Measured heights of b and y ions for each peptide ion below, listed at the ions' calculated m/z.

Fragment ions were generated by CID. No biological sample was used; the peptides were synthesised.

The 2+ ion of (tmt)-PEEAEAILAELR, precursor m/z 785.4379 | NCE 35
288.203 649 y2
327.223 10 b1
357.729 50 y6^2+
393.248 60 y7^2+
417.246 80 y3
456.266 450 b2
457.769 160 y8^2+
488.283 130 y4
557.809 200 y10^2+
585.308 749 b3
601.367 230 y5
622.330 50 y11^2+
656.345 829 b4
714.451 290 y6
856.425 999 b6
914.531 210 y8
969.509 959 b7
985.568 789 y9
1082.593 420 b8
1114.610 559 y10
1153.630 440 b9
1243.653 100 y11
1282.673 839 b10
1395.757 290 b11

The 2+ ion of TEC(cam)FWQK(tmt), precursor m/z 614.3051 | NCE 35
231.098 80 b2
376.276 909 y1
391.128 150 b3
419.245 40 y4^2+
499.260 999 y5^2+
504.334 839 y2
538.197 260 b4
563.781 170 y6^2+
690.414 609 y3
724.276 330 b5
837.482 330 y4
852.334 280 b6
997.513 150 y5

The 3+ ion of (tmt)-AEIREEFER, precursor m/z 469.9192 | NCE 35
175.119 80 y1
301.207 30 b1
304.162 10 y2
350.221 50 b4^2+
414.742 40 b5^2+
430.250 649 b2
451.230 80 y3
479.264 50 b6^2+
489.754 999 y7^2+
543.334 40 b3
552.798 90 b7^2+
554.275 20 y8^2+
580.273 60 y4
617.319 380 b8^2+
709.315 50 y5